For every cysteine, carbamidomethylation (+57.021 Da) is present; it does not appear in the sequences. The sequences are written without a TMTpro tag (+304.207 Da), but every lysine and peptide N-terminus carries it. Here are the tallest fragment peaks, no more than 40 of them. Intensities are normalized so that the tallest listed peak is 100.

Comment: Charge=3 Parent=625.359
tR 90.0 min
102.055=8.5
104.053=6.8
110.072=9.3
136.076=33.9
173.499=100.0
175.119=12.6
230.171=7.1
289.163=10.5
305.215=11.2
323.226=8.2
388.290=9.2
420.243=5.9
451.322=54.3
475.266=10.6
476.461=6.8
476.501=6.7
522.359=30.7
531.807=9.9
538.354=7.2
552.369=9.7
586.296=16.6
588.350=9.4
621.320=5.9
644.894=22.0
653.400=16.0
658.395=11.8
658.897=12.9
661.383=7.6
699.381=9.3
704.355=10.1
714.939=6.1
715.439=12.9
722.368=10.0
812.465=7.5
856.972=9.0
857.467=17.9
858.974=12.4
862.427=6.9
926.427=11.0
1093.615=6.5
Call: RAGVTCIILPAENR (0.90)
Observed mass: 1873.055 Da
Marked peaks:
imm E: 102.055
y1: 175.119
y2: 289.163
whole tag: 305.215
b6^2: 475.266
b7^2: 531.807
y5: 586.296
b8^2: 588.350
b9^2: 644.894
y6: 699.381
y7: 812.465
Probable co-eluting peptide: DNSTM(+15.99)GYMMAK (3+, m/z 624.97): y1 451.322, y2 522.359, b3 621.320, y3 653.400, b4 722.368, b6 926.427

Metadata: Source organism: Mus musculus. The enzyme used for digestion was trypsin. Spectra were acquired by HCD fragmentation; the instrument was Orbitrap Fusion.